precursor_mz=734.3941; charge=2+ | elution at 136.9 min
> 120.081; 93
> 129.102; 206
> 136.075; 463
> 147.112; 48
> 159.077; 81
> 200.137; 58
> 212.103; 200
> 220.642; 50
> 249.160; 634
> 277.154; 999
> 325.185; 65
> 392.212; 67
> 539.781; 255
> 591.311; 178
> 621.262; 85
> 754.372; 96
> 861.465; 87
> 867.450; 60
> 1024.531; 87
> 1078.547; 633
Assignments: 129.102 [y1-H2O], 136.075 [immonium Y], 147.112 [y1], 159.077 [internal GT], 212.103 [internal PN], 249.160 [a2], 277.154 [b2], 325.185 [internal LPN], 392.212 [y4], 539.781 [y10++], 591.311 [y6], 754.372 [y7], 867.450 [y8], 1078.547 [y10]
Top hit: YLLPNLYAQGTSK [99%]
PTMs: none | Chemical formula: C68H106N16O20 | Theoretical neutral mass: 1466.7769 Da | Precursor mass error: -2.2 ppm | Bonds covered: 7 of 12 | Observed mass: 1466.774 Da | Residues whose order the peaks leave open: Y1-L2, P4-N5, A8-Q9, G10-S12

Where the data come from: Peptides were generated by digestion with trypsin. The instrument in this experiment was Q Exactive.